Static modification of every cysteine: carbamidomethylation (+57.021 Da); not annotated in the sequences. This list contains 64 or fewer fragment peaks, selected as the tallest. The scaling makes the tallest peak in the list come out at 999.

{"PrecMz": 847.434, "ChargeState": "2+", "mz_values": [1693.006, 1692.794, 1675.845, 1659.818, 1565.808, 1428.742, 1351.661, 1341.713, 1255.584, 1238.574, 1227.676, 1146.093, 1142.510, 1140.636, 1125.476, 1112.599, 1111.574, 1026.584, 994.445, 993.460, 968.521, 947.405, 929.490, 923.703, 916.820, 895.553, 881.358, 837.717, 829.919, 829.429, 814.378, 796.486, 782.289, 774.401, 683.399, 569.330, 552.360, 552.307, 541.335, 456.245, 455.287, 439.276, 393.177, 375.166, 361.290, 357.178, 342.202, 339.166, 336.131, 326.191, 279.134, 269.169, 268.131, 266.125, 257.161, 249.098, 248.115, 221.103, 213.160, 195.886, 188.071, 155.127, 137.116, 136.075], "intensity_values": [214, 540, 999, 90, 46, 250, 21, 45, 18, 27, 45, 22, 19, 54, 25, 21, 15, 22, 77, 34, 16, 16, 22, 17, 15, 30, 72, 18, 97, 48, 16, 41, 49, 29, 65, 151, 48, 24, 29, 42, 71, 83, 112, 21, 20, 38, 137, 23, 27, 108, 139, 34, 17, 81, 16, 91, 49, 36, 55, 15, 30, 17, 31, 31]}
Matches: {"QHSNSNMVIMLIGNK(+8)": "secure, 99%"}
Elemental formula: C64[13C]6H120N20[15N]2O22S2; Monoisotopic mass: 1692.8531 Da; Intensity explained: 33%; Backbone bonds with an ion: 14 of 14; Protein: Ras-related protein Rab-2A (RAB2A, P61019); Residues: 106-120; Taxon: Homo sapiens; Residues whose order the peaks leave open: none
Peaks accounted for: y1-H2O = 137.116, y1 = 155.127, b2-H2O = 248.115, b2-NH3 = 249.098, b2 = 266.125, y2 = 269.169, y3 = 326.191, b3-NH3 = 336.131, y4 = 439.276, y5 = 552.360, y6 = 683.399, y14-H2O++ = 774.401, b7-NH3 = 782.289, y7 = 796.486, b8-NH3 = 881.358, y8 = 895.553, b9-H2O = 993.460, b9-NH3 = 994.445, y9 = 1026.584, b10-NH3 = 1125.476, y10 = 1140.636, b10 = 1142.510, y11 = 1227.676, b11-NH3 = 1238.574, b11 = 1255.584, y12 = 1341.713, b12-NH3 = 1351.661, y13 = 1428.742, y14 = 1565.808

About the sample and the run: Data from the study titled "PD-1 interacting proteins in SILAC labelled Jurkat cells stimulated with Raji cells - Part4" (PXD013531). Sample organism: Homo sapiens. Sample conditions: strain: Jurkat T cells with heavy-labelled Raji B cells; material: PD-1-OST affinity-purified complexes from cell lysate; extract: Strep-Tactin affinity purification. Proteolysis: trypsin. Data were collected on Orbitrap Fusion Lumos. Where isotope peaks gave a fragment's charge, it was converted to its singly charged m/z.